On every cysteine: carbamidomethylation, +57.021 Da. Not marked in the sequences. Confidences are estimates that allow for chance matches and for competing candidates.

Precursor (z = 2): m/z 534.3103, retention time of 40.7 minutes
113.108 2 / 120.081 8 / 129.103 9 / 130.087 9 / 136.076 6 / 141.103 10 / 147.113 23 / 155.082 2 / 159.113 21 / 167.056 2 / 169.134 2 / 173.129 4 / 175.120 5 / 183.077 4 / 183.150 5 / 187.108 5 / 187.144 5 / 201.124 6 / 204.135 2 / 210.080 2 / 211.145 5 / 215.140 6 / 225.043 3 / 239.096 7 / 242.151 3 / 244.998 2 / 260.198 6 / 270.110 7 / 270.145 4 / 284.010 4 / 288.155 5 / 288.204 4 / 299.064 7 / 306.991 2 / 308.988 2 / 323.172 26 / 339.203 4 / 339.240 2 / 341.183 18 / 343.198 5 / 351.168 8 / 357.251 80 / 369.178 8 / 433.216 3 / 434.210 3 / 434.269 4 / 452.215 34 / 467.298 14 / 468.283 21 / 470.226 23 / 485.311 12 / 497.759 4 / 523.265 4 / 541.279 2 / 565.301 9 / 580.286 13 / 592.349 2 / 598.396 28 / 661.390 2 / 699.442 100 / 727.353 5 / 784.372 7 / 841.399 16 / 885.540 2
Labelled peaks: 147.113 [y1 +K], 260.198 [y2 +L], 357.251 [y3 +P], 485.311 [y4 +Q], 598.396 [y5 +L], 699.442 [y6 +T], 885.540 [y8 +SV], 183.077 [b2 +(pyro)-QA], 270.110 [b3 +S], 369.178 [b4 +V], 470.226 [b5 +T], 129.103 [y1-H2O], 130.087 [y1-NH3], 339.240 [y3-H2O], 467.298 [y4-H2O], 468.283 [y4-NH3], 434.269 [y8-H2O^2], 351.168 [b4-H2O], 452.215 [b5-H2O], 565.301 [b6-H2O], 155.082 [a2], 341.183 [a4], 159.113 [internal SV-CO], 173.129 [internal VT-CO], 183.150 [internal PL-CO], 187.108 [internal SV], 187.144 [internal TL-CO], 201.124 [internal VT], 211.145 [internal PL], 215.140 [internal TL], 242.151 [internal LQ], 270.145 [internal SVT-H2O], 288.155 [internal SVT], 339.203 [internal LQP], 343.198 [internal TLQ]
Rank 1: (pyro)-QASVTLQPLK
Est. probability: 0.99
Intensity explained: 76%; Cleavages seen: 8 of 9; Order not shown by the fragments: Q1-A2

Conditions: The sample originates from Homo sapiens. The digest was prepared with trypsin. For these spectra the fragmentation method was HCD.